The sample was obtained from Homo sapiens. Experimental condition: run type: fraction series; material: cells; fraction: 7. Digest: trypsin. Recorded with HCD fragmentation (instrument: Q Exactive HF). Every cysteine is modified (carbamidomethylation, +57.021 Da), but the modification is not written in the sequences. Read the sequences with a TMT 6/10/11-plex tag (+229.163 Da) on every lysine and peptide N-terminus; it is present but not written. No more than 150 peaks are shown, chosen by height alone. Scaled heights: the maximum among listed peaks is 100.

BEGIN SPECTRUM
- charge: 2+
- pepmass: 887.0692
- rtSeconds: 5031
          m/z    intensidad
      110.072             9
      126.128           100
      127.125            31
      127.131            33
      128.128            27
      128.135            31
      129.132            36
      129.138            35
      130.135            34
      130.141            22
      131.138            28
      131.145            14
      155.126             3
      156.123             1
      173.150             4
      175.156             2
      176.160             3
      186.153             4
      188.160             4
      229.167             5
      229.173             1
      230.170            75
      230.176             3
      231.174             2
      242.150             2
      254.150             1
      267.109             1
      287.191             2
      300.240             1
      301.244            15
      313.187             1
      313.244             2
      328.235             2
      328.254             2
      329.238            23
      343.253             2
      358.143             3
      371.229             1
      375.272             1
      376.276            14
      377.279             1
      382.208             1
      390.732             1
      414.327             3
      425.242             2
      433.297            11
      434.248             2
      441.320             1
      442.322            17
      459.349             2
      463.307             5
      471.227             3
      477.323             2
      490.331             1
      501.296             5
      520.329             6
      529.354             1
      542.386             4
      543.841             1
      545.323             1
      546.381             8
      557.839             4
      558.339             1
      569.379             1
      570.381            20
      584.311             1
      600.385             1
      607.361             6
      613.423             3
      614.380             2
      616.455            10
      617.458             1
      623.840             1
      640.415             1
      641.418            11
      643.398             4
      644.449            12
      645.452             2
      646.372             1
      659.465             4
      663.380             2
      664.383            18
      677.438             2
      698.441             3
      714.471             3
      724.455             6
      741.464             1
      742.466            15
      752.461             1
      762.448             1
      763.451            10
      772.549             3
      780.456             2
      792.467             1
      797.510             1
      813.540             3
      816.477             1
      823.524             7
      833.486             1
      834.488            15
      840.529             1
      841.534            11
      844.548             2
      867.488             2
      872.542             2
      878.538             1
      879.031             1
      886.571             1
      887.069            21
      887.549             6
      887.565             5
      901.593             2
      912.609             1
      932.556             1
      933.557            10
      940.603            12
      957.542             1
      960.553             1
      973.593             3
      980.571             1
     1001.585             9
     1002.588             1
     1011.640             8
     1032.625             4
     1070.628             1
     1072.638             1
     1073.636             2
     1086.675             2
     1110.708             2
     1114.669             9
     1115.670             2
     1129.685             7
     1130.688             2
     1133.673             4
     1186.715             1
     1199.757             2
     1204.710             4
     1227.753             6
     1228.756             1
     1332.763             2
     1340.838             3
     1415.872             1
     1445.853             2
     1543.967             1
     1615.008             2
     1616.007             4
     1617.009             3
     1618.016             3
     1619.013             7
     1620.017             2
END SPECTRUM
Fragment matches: tag reporter = 126.13 | tag reporter = 127.13 | tag reporter = 127.13 | tag reporter = 128.13 | tag reporter = 128.14 | tag reporter = 129.13 | tag reporter = 129.14 | tag reporter = 130.14 | tag reporter = 130.14 | tag reporter = 131.14 | tag reporter = 131.15 | intact tag = 230.17 | intact tag+i = 231.17 | b_1 = 287.19 | internal-PME = 358.14 | y_1 = 376.28 | y_1+i = 377.28 | y_2 = 433.30 | internal-PMEL = 471.23 | b_5²⁺ = 501.30 | y_3-NH3 = 529.35 | y_3 = 546.38 | b_6²⁺ = 557.84 | b_6²⁺+i = 558.34 | internal-PMELI = 584.31 | b_7²⁺ = 614.38 | a_2 = 616.46 | a_2+i = 617.46 | b_2 = 644.45 | b_2+i = 645.45 | y_4 = 659.47 | y_5 = 772.55 | a_4 = 844.55 | b_4 = 872.54 | precursor²⁺ = 887.07 | precursor²⁺+i = 887.57 | y_6 = 901.59 | a_5 = 973.59 | b_5 = 1001.59 | b_5+i = 1002.59 | y_7 = 1032.63 | a_6 = 1086.68 | b_6 = 1114.67 | b_6+i = 1115.67 | y_8 = 1129.69 | y_8+i = 1130.69 | a_7 = 1199.76 | b_7 = 1227.75 | b_7+i = 1228.76 | b_8 = 1340.84
Proposed peptide: GKPMELIIGK
Confidence: almost certain, 99%
Formula: C73[13C]12H148N15[15N]3O19S; Theoretical neutral mass: 1772.1202 Da; Intensity explained: 62%; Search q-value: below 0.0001; From protein: AH receptor-interacting protein (AIP, O00170); Location: 57-66; Measured neutral mass: 1772.124 Da; Residues whose order the peaks leave open: none
Likely interfering peptide: VLQATVVAVGSGSK, charge 2, m/z 887.55; its peaks: b_2 = 442.32 | y_2 = 463.31 | y_3 = 520.33 | b_3 = 570.38 | y_4 = 607.36 | b_4 = 641.42 | y_5 = 664.38 | b_5 = 742.47 | y_6 = 763.45 | y_7 = 834.49 | b_6 = 841.53 | y_8 = 933.56 | b_7 = 940.60 | b_8 = 1011.64 | b_9 = 1110.71 | y_10 = 1133.67 | y_11 = 1204.71 | y_12 = 1332.76 | y_13 = 1445.85